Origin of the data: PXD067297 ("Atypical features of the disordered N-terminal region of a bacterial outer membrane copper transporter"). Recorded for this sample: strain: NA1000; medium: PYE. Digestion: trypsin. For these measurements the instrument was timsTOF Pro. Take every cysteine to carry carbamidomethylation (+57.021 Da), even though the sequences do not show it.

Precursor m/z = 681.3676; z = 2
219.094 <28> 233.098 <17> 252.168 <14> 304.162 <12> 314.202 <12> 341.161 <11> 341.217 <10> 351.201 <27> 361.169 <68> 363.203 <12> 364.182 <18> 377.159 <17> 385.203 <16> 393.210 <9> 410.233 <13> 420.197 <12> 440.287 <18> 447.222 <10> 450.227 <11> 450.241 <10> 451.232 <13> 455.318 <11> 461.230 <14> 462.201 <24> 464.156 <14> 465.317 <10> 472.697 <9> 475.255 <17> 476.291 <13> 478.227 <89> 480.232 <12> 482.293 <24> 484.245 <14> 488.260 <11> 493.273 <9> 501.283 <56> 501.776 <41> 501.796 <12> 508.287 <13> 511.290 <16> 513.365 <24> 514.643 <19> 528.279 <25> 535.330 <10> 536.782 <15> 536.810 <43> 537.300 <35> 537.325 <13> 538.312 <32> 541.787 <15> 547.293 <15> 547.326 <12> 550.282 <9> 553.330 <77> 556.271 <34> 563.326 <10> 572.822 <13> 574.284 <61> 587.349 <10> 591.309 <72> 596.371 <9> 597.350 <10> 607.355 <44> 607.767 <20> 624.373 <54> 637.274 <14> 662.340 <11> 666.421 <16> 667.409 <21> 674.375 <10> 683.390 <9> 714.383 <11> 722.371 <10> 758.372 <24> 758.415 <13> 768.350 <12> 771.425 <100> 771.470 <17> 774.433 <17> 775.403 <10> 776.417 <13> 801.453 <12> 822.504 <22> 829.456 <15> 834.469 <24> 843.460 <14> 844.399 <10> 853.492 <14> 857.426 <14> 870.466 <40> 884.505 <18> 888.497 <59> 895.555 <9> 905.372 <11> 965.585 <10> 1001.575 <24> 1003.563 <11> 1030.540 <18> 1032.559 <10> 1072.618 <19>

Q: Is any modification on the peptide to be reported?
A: No modifications to list.

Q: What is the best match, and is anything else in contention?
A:
- SYLNIPSIIAAAE 0.99

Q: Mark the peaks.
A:
* 771.425 = y8
* 478.227 = b4
* 553.330 = internal PSIIAA
* 591.309 = b5
* 361.169 = y4
* 574.284 = b5-NH3
* 888.497 = b8
* 870.466 = b8-H2O
* 219.094 = y2
* 1001.575 = b9
* 758.372 = b7-NH3
* 1072.618 = b10
* 364.182 = b3
* 884.505 = y9
* 587.349 = y6
* 674.375 = y7
* 341.217 = internal LNI
* 775.403 = b7

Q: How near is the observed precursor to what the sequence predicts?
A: Using the theoretical m/z of 681.3692, one obtains an error of -2.3 ppm.